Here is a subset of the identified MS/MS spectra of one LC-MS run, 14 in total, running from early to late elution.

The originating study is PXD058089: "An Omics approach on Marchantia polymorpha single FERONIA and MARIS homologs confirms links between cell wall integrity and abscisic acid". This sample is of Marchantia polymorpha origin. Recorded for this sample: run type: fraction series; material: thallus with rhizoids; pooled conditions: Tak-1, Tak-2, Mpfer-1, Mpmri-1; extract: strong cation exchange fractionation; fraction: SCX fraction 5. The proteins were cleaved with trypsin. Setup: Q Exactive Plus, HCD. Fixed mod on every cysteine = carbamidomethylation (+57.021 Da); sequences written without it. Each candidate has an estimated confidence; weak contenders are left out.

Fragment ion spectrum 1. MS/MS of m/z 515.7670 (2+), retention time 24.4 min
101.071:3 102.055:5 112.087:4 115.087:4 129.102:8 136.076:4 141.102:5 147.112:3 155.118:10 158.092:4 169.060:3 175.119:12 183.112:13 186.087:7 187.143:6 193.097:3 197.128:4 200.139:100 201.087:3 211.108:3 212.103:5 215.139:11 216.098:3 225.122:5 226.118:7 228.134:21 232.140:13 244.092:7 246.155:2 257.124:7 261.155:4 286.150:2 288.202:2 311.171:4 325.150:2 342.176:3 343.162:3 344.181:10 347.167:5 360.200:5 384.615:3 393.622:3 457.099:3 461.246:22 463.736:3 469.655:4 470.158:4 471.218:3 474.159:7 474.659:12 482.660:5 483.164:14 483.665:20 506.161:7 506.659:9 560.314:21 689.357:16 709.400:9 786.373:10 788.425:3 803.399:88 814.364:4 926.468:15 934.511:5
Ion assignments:
a2	200.14
y7	803.40
y4	461.25
y5	560.31
b2	228.13
y6	689.36
y1	175.12
y7-NH3	786.37
int NA	186.09
int NE	244.09
imm(E)	102.06
y3	360.20
y1-NH3	158.09
imm(R-NH3)	112.09
b3	342.18
b2-NH3	211.11
int NEV	343.16
b4	471.22
int TN	216.10
b3-NH3	325.15
y2	246.16
First choice: NINEVTNAR (high)
Mods: none; Monoisotopic mass: 1029.5203 Da; Mass error: -0.8 ppm; Neutral mass: 1029.519 Da

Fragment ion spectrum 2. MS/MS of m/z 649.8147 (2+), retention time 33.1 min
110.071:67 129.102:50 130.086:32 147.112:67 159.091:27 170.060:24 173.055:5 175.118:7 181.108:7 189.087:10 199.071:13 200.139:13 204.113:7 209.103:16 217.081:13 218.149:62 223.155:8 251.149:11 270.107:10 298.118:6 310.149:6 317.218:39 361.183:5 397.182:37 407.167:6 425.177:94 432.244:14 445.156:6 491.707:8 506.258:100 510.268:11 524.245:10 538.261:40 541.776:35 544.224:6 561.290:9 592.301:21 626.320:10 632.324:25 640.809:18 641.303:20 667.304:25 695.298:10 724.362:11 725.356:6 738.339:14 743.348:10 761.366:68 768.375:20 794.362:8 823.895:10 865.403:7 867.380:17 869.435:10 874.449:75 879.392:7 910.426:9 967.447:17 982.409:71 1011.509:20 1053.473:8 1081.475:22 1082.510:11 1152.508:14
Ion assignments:
y9^2	506.26
b4	425.18
y8	874.45
b9	982.41
y7	761.37
imm(H)	110.07
y1	147.11
y2	218.15
y1-H2O	129.10
b5	538.26
y3	317.22
a4	397.18
y10^2	541.78
y1-NH3	130.09
y6	632.32
b6	667.30
b10	1081.48
y11^2	592.30
precursor-NH3^2	641.30
y9	1011.51
precursor-H2O^2	640.81
b8	867.38
int AH	209.10
y4	432.24
b11	1152.51
b7	738.34
b2	217.08
y2-H2O	200.14
b2-H2O	199.07
int HI	251.15
a5	510.27
y7-H2O	743.35
a2	189.09
b3-H2O	270.11
y5	561.29
int HI-CO	223.16
b9^2	491.71
int AH-CO	181.11
int EAED	445.16
int TAH	310.15
b4-H2O	407.17
First choice: DTAHIEAEDVAK (high)
Mods: none; Monoisotopic mass: 1297.6150 Da; Mass error: -0.1 ppm; Neutral mass: 1297.615 Da

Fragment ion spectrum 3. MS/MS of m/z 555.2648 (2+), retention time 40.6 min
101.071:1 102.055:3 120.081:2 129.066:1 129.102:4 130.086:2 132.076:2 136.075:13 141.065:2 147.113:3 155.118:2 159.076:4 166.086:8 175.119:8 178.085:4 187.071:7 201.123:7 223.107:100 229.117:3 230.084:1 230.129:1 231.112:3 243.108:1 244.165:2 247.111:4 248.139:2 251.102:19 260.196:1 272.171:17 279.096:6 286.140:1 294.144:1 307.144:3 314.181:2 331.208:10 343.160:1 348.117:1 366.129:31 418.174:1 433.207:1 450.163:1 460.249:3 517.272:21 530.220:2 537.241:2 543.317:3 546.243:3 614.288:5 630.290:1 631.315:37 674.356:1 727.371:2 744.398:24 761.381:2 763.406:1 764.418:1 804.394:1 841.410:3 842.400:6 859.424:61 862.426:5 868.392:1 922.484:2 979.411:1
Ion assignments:
a2	223.11
y8	859.42
y6	631.32
b3	366.13
y7	744.40
y5	517.27
b2	251.10
imm(Y)	136.08
y3	331.21
y1	175.12
int DL-CO	201.12
int GE	187.07
int YD	279.10
y8-NH3	842.40
y6-NH3	614.29
int GE-CO	159.08
int DL	229.12
y4	460.25
imm(E)	102.06
y8-H2O	841.41
y7-NH3	727.37
y3-NH3	314.18
b3-H2O	348.12
int EGV	286.14
int DLN	343.16
First choice: SYDLNGEGVR (high)
Mods: none; Monoisotopic mass: 1108.5149 Da; Mass error: +0.1 ppm; Neutral mass: 1108.515 Da

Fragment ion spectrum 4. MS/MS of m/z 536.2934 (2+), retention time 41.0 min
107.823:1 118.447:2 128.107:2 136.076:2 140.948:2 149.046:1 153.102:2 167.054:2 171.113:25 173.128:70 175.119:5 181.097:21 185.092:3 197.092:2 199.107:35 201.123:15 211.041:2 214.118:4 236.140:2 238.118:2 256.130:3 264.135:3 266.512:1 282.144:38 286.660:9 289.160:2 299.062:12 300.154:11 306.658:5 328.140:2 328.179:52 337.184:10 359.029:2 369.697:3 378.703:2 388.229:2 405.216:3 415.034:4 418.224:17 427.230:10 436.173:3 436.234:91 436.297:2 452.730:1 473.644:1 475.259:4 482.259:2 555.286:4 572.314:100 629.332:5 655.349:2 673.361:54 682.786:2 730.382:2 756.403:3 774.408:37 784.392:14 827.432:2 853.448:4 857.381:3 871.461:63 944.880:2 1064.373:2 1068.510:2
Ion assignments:
y5	572.31
y8^2	436.23
a2	173.13
y8	871.46
y6	673.36
y6-H2O^2	328.18
int PTT-H2O	282.14
y7	774.41
int PT	199.11
int PT-CO	171.11
int PT-H2O	181.10
b2	201.12
int PTT	300.15
y6^2	337.18
y8-H2O^2	427.23
y5^2	286.66
y1	175.12
int VN	214.12
y8-H2O	853.45
y5-NH3	555.29
y4	475.26
int PS	185.09
y7-H2O	756.40
y6-H2O	655.35
y7-H2O^2	378.70
y2	289.16
b5-H2O	482.26
y3	388.23
First choice: SLPTTPSVNR (high)
Mods: none; Monoisotopic mass: 1070.5720 Da; Mass error: +0.2 ppm; Neutral mass: 1070.572 Da

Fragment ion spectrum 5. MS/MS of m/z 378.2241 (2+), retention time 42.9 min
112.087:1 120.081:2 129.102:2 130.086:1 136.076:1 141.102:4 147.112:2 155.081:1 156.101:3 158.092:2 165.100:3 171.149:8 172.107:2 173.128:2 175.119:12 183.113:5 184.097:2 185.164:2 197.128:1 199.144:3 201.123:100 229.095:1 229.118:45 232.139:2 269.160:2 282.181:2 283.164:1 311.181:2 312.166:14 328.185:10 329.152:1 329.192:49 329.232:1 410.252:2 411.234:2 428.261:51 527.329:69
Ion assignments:
a2	201.12
y5	527.33
y4	428.26
y3	329.19
b2	229.12
y3-NH3	312.17
y1	175.12
b3	328.19
int VV-CO	171.15
int VV	199.14
y4-NH3	411.23
y4-H2O	410.25
y1-NH3	158.09
y3-H2O	311.18
y2	232.14
int VP	197.13
imm(R-NH3)	112.09
int PG	155.08
First choice: DLVVPGR (high)
Mods: none; Monoisotopic mass: 754.4337 Da; Mass error: -0.1 ppm; Neutral mass: 754.434 Da

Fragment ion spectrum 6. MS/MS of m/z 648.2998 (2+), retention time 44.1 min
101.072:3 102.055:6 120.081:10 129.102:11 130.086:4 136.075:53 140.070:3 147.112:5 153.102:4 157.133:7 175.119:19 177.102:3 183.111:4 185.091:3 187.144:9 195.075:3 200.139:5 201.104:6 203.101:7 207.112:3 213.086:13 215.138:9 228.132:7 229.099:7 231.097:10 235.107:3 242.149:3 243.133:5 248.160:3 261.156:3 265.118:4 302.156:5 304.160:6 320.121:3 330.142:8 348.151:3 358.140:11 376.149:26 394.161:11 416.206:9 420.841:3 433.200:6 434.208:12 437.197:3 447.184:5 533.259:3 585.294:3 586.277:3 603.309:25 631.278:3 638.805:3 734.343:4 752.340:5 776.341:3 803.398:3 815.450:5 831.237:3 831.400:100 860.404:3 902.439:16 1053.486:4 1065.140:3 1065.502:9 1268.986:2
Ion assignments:
y7	831.40
imm(Y)	136.08
b3-H2O	376.15
y5	603.31
y1	175.12
y8	902.44
b2-H2O	213.09
b3	394.16
b2	231.10
y9	1065.50
y7^2	416.21
int PM	229.10
a2	203.10
int PM-CO	201.10
y2	304.16
a1	102.06
y5^2	302.16
b4-H2O	447.18
int TY	265.12
y6	734.34
int YA	235.11
y5-H2O	585.29
y9^2	533.26
int YA-CO	207.11
y5-NH3	586.28
First choice: ETYAPMPTTER (high)
Mods: none; Monoisotopic mass: 1294.5864 Da; Mass error: -1.0 ppm; Neutral mass: 1294.585 Da

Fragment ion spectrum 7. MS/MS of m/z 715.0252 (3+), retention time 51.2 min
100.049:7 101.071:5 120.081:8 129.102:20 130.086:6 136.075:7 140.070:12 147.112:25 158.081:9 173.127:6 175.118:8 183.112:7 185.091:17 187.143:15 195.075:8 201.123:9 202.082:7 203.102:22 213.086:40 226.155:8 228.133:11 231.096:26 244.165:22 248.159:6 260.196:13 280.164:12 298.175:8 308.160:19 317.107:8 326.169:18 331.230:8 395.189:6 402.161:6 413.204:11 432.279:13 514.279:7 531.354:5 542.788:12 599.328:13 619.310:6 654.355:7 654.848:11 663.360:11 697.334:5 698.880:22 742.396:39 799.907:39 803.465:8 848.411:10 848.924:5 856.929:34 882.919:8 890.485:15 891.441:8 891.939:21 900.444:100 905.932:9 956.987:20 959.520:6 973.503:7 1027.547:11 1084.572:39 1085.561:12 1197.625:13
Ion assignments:
y18^2	900.44
b2-H2O	213.09
y16^2	799.91
y11	1084.57
y15^2	742.40
y17^2	856.93
b2	231.10
y1	147.11
y14^2	698.88
a2	203.10
y18-NH3^2	891.94
y19^2	956.99
y1-H2O	129.10
b3-H2O	326.17
y9	890.49
y12^2	599.33
y4	432.28
y2	260.20
y11^2	542.79
y13^2	663.36
b4-H2O	413.20
y10	1027.55
int QV	228.13
y13-NH3^2	654.85
y17-NH3^2	848.41
int IS	201.12
y3	331.23
y8	803.47
y18-H2O^2	891.44
int SND	317.11
y10^2	514.28
y13-H2O^2	654.36
int IS-H2O	183.11
int SN	202.08
y1-NH3	130.09
int IS-CO	173.13
int DSAQ	402.16
y5	531.35
imm(Q)	101.07
First choice: ETISNDSAQIGHSSGQVTALK (high)
Mods: none; Monoisotopic mass: 2142.0553 Da; Mass error: -0.7 ppm; Neutral mass: 2142.054 Da

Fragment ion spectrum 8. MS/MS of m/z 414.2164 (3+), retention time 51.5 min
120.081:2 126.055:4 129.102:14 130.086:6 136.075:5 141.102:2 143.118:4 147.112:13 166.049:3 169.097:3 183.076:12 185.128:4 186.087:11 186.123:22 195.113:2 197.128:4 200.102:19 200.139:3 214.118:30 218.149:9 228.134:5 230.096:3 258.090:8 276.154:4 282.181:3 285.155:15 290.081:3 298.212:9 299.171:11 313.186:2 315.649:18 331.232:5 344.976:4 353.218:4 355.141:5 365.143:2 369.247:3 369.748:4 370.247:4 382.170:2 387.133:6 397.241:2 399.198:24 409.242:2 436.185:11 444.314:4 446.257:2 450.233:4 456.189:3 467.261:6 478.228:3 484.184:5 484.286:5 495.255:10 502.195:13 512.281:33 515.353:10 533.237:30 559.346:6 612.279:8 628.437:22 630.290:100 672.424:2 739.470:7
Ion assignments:
y5	630.29
b5	512.28
y4	533.24
b2	214.12
b4	399.20
a2	186.12
y5^2	315.65
b3	285.16
y1-H2O	129.10
y1	147.11
y3	436.19
int AN	186.09
int ANL	299.17
b5-NH3	495.26
int PC	258.09
y5-H2O	612.28
int PCE	387.13
y1-NH3	130.09
a5	484.29
int NL	228.13
int PPCE	484.18
int PPC	355.14
int VP	197.13
y2	276.15
int PC-CO	230.10
int NL-CO	200.14
int CE	290.08
int PP	195.11
b4-NH3	382.17
First choice: NVANLVPPCEK (high)
Mods: only the fixed ones; Monoisotopic mass: 1239.6282 Da; Mass error: -0.6 ppm; Neutral mass: 1239.627 Da

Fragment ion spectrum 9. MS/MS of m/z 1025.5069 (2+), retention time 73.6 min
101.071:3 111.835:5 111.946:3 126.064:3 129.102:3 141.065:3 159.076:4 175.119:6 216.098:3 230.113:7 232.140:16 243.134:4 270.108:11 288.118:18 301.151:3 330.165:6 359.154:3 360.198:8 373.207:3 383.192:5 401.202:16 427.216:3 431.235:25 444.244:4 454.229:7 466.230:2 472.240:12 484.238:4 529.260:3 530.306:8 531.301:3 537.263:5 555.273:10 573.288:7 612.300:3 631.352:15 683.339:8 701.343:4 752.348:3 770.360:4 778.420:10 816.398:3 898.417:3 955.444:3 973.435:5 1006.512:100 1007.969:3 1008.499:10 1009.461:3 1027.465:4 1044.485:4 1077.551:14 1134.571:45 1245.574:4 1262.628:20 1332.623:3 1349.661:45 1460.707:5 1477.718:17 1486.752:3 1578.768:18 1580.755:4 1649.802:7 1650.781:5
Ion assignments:
y9	1006.51
y13	1349.66
y11	1134.57
y4	431.24
y12	1262.63
b3	288.12
y15	1578.77
y14	1477.72
y2	232.14
b4	401.20
y6	631.35
y10	1077.55
b5	472.24
b3-H2O	270.11
b6-H2O	555.27
y7	778.42
y5	530.31
b7-H2O	683.34
y3	360.20
y16	1649.80
int TQ	230.11
b6	573.29
b5-H2O	454.23
y1	175.12
int SEL	330.17
b4-H2O	383.19
a5	444.24
b8-H2O	770.36
b7	701.34
b2	159.08
int EL	243.13
b11	1044.49
b11-NH3	1027.47
y13-NH3	1332.62
b9-H2O	898.42
a4	373.21
imm(Q)	101.07
int QS	216.10
int ATQ	301.15
b2-H2O	141.07
b10-H2O	955.44
y16-H2O^2	816.40
First choice: ASELATQSQGAPMFTVAQGR (high)
Mods: none; Monoisotopic mass: 2048.9949 Da; Mass error: +2.1 ppm; Neutral mass: 2048.999 Da

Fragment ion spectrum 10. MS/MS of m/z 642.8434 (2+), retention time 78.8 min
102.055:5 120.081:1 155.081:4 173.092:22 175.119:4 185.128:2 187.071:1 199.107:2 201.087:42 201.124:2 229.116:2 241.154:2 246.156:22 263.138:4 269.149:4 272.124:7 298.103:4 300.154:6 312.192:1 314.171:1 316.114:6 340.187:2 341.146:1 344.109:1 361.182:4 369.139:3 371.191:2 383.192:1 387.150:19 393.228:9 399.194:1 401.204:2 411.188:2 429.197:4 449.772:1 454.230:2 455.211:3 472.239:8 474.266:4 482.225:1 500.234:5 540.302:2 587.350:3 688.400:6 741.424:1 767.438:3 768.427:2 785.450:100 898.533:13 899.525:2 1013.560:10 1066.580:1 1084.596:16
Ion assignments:
y7	785.45
b2	201.09
y2	246.16
a2	173.09
b4	387.15
y10	1084.60
y8	898.53
y9	1013.56
y7^2	393.23
a5	472.24
b3	272.12
int ADL	300.15
int EAD	316.11
y6	688.40
b5	500.23
imm(E)	102.06
y4	474.27
y3	361.18
y1	175.12
int EADL	429.20
int EAD-H2O	298.10
y5	587.35
y7-H2O	767.44
b4-H2O	369.14
y7-NH3	768.43
int DL	229.12
int PTLLD	540.30
int PT	199.11
int DL-CO	201.12
int AD	187.07
y8^2	449.77
b5-H2O	482.23
y10-H2O	1066.58
int LPT	312.19
First choice: AEADLPTLLDAR (high)
Mods: none; Monoisotopic mass: 1283.6721 Da; Mass error: +0.1 ppm; Neutral mass: 1283.672 Da

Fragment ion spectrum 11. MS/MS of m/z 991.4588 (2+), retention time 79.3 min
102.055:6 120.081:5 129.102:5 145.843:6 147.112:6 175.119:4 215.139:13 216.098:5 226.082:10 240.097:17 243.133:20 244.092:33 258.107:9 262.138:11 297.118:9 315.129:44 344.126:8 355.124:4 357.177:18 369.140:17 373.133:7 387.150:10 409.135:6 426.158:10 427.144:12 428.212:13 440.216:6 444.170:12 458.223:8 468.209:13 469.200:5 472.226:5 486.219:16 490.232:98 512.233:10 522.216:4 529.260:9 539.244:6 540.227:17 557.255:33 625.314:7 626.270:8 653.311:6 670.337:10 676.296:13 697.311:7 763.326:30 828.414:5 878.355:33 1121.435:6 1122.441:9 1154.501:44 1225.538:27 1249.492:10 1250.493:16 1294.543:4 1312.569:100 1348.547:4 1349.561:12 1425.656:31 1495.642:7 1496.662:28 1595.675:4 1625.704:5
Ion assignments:
y12	1312.57
y4	490.23
int NEA	315.13
y10	1154.50
b5	557.26
int EN	244.09
y8	878.36
y13	1425.66
y7	763.33
y11	1225.54
b2	243.13
b3	357.18
b5-NH3	540.23
b4	486.22
int NEAI	428.21
b4-H2O	468.21
a2	215.14
y6	676.30
int ENEA	444.17
y2	262.14
b6	670.34
int EN-H2O	226.08
int NEA-H2O	297.12
a5	529.26
int PMD	344.13
a4	458.22
int ENE	373.13
b5-H2O	539.24
b6-NH3	653.31
y1	147.11
imm(E)	102.06
y4-H2O	472.23
int EN-CO	216.10
b8	828.41
y1-H2O	129.10
int ENE-H2O	355.12
First choice: LENEAISAYIDSGEPMDK (high)
Mods: none; Monoisotopic mass: 1980.8986 Da; Mass error: +2.2 ppm; Neutral mass: 1980.903 Da

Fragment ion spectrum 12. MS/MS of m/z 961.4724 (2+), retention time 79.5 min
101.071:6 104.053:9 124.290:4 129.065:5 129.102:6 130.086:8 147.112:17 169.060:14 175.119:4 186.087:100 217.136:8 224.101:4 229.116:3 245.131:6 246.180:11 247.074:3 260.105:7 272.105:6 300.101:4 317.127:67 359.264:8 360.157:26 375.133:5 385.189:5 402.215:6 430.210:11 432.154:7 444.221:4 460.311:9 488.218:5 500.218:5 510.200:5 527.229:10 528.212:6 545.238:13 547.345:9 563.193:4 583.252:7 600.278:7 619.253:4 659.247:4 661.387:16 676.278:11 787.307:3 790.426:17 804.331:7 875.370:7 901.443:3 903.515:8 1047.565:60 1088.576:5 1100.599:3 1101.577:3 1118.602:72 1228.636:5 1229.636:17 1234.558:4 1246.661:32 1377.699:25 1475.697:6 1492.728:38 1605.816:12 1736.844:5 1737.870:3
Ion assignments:
b2	186.09
y11	1118.60
b3	317.13
y10	1047.57
y14	1492.73
y12	1246.66
int MLD	360.16
y13	1377.70
y1	147.11
y7	790.43
y12-NH3	1229.64
y6	661.39
b2-NH3	169.06
b5	545.24
y15	1605.82
b4	430.21
y2	246.18
b6	676.28
b5-H2O	527.23
imm(M)	104.05
y5	547.35
y4	460.31
y3	359.26
y8	903.52
int ML-CO	217.14
y1-NH3	130.09
b8	875.37
int QM	260.11
b7	804.33
y14-NH3	1475.70
a4	402.22
y1-H2O	129.10
imm(Q)	101.07
b5-NH3	528.21
int ML	245.13
int DMQ	375.13
y16	1736.84
int QMLD	488.22
b6-NH3	659.25
b3-NH3	300.10
int LD	229.12
b7-NH3	787.31
y11-H2O	1100.60
y11-NH3	1101.58
int DM	247.07
First choice: GQMLDMQASGLENSTLVK (high)
Mods: none; Monoisotopic mass: 1920.9285 Da; Mass error: +0.9 ppm; Neutral mass: 1920.930 Da

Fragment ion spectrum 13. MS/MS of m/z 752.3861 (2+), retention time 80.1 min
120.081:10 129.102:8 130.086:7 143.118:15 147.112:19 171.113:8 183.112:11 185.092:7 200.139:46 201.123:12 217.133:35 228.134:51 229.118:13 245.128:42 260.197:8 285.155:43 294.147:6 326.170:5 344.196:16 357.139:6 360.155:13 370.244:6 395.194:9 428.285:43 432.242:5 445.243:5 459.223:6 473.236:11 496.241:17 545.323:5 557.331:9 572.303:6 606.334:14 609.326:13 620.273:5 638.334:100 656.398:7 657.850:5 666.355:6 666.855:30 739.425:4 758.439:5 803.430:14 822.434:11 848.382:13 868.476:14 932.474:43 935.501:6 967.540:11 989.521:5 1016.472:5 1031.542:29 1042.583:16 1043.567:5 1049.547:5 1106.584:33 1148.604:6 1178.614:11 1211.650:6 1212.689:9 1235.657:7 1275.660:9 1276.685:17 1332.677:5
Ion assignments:
y11^2	638.33
y8	932.47
y4	428.29
y9	1031.54
y1	147.11
int PFV	344.20
y11-CH4SO^2	606.33
y8-CH4SO	868.48
y7	803.43
b7	848.38
int DPF	360.16
b2	229.12
a2	201.12
b4	473.24
y9-CH4SO	967.54
y10	1178.61
imm(F)	120.08
y5	557.33
y11	1275.66
y2	260.20
y1-H2O	129.10
y1-NH3	130.09
y6	656.40
int DPFV	459.22
b5	572.30
b3	326.17
a4	445.24
int PFVEM[+15.9949]	620.27
First choice: IDPFVEM[+15.9949]VEPAIK (fairly high)
Mods: oxidation on M7; Monoisotopic mass: 1502.7691 Da; Mass error: -7.6 ppm; Neutral mass: 1502.758 Da

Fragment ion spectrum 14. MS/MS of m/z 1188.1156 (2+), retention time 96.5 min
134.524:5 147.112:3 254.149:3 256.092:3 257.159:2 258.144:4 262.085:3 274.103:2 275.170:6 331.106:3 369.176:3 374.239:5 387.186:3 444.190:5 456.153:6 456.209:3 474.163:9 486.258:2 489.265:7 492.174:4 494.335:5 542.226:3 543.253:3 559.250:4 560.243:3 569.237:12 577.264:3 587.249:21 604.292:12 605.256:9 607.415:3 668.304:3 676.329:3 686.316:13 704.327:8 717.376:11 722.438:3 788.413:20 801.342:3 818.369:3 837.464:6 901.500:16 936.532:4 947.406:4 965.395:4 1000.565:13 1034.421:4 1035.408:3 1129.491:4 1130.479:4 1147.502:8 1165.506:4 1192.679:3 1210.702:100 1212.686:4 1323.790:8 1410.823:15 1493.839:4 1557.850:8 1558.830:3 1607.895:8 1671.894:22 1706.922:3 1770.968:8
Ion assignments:
y11	1210.70
y15	1671.89
b6-H2O	587.25
y7	788.41
y8	901.50
y13	1410.82
y9	1000.57
b7-H2O	686.32
y5	604.29
y6	717.38
b6	605.26
b5-H2O	474.16
b11-H2O	1147.50
b7	704.33
y15-CH4SO	1607.90
y14	1557.85
y16	1770.97
y12	1323.79
y4	489.27
y2	275.17
int PIVLA	494.34
y3	374.24
b5	492.17
b10-H2O	1034.42
b9	965.40
y2-NH3	258.14
a6	577.26
y1	147.11
int NM[+15.9949]	262.09
a7	676.33
int DGT-H2O	256.09
b10-NH3	1035.41
int DGTL	387.19
int PIVLAI	607.42
b8	818.37
b8-NH3	801.34
int DGT	274.10
y2-H2O	257.16
First choice: SMDGTLVNM[+15.9949]SIPIVLAIDDVQK (high)
Mods: oxidation on M9; Monoisotopic mass: 2374.2124 Da; Mass error: +1.8 ppm; Neutral mass: 2374.217 Da